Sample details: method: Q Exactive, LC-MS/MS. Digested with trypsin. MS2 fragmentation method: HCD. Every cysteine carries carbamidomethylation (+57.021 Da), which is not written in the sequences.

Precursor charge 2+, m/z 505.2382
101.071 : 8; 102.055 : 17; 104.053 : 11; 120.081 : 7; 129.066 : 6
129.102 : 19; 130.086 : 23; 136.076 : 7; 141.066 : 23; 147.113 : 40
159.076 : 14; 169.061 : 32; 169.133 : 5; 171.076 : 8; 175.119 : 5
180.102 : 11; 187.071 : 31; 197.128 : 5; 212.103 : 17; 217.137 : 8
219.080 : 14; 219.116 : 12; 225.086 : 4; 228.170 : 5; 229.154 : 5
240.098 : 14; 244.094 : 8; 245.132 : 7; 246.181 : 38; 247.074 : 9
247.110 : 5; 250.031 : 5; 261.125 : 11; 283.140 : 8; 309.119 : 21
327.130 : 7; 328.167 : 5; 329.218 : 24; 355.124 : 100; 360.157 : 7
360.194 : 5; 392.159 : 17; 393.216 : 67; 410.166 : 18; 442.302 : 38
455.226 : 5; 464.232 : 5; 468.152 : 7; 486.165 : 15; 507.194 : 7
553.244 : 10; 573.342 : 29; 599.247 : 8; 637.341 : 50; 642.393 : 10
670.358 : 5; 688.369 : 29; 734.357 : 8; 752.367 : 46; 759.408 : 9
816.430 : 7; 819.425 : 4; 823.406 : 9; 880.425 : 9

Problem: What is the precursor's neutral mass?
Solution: That works out to 1008.462 Da: (m/z − 1.00728) × 2.

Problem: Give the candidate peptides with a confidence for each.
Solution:
1) EGADMLM[Oxidation]VK (prob. 99%)

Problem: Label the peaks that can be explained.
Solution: 147.113 -> y1; 246.181 -> y2; 393.216 -> y3; 637.341 -> y5; 752.367 -> y6; 823.406 -> y7; 880.425 -> y8; 187.071 -> b2; 129.102 -> y1-H2O; 130.086 -> y1-NH3; 228.170 -> y2-H2O; 229.154 -> y2-NH3; 329.218 -> y3-CH4SO; 442.302 -> y4-CH4SO; 573.342 -> y5-CH4SO; 688.369 -> y6-CH4SO; 734.357 -> y6-H2O; 759.408 -> y7-CH4SO; 816.430 -> y8-CH4SO; 169.061 -> b2-H2O; 240.098 -> b3-H2O; 355.124 -> b4-H2O; 486.165 -> b5-H2O; 599.247 -> b6-H2O; 102.055 -> a1; 159.076 -> a2; 101.071 -> int GA-CO; 129.066 -> int GA; 217.137 -> int ML-CO; 219.080 -> int DM-CO; 219.116 -> int M[Oxidation]V-CO; 244.094 -> int GAD; 245.132 -> int ML; 247.074 -> int DM; 247.110 -> int M[Oxidation]V; 261.125 -> int LM[Oxidation]; 360.157 -> int DML; 360.194 -> int LM[Oxidation]V; 507.194 -> int DMLM[Oxidation]; 104.053 -> imm M